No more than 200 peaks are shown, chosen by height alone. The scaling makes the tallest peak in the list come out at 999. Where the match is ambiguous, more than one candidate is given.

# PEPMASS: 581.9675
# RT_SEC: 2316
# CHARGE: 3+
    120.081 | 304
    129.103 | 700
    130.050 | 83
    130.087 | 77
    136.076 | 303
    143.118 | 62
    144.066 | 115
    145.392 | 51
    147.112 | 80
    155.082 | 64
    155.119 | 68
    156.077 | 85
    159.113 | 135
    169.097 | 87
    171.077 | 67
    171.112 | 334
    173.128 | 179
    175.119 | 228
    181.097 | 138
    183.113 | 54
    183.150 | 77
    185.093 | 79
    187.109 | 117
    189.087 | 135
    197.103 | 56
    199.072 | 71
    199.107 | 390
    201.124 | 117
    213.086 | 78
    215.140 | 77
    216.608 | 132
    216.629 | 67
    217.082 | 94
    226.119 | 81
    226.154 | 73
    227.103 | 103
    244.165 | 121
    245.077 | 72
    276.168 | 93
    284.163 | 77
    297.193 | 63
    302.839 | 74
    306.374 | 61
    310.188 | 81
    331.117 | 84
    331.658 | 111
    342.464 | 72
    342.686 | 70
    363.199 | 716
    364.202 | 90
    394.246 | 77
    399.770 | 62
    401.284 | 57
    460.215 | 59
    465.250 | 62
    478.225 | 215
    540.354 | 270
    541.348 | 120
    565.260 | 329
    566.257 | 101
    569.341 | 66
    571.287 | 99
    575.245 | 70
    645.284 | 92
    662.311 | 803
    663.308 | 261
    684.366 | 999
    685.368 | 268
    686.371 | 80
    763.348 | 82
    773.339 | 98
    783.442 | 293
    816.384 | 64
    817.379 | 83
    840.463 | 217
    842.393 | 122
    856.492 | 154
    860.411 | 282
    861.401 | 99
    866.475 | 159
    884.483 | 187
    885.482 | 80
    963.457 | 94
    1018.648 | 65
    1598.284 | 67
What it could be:
* IGRIEDVTPTPSDSTR, probability 99%
PTMs: none
Formula: C72H122N22O28
Calculated monoisotopic mass: 1742.8799 Da
Precursor error: +0.4 ppm
Matched intensity: 60%
Cleavages seen: 12 of 15
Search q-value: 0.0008
Observed mass: 1742.881 Da
Interpreted peaks: a2 at 143.118, ST-H2O internal at 171.077, b2 at 171.112, VT-CO internal at 173.128, y1 at 175.119, TP-H2O internal at 181.097, VT-H2O internal at 183.113, PS internal at 185.093, ST internal at 189.087, TP internal at 199.107, VT internal at 201.124, ED-CO internal at 217.082, ED internal at 245.077, y2 at 276.168, b3-NH3 at 310.188, y6²⁺ at 331.658, b6²⁺ at 342.686, y3 at 363.199, y3 iso1 at 364.202, y4-H2O at 460.215, y4 at 478.225, a5 at 541.348, y5 at 565.260, b5 at 569.341, y6-NH3 at 645.284, y6 at 662.311, y6 iso1 at 663.308, b6 at 684.366, b6 iso1 at 685.368, b6 iso2 at 686.371, y7 at 763.348, b7 at 783.442, y8-H2O at 842.393, a8 at 856.492, y8 at 860.411, b8-H2O at 866.475, b8 at 884.483, b8 iso1 at 885.482

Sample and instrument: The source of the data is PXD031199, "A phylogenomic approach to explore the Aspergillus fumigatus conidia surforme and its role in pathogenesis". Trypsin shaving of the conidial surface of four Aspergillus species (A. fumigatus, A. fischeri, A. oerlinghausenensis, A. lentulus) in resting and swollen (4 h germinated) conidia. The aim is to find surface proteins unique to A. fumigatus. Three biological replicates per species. Sample details: material: conidial surface peptides (trypsin shaving); medium: potato dextrose agar. Enzyme: trypsin. Mass spectrometer: Q Exactive HF.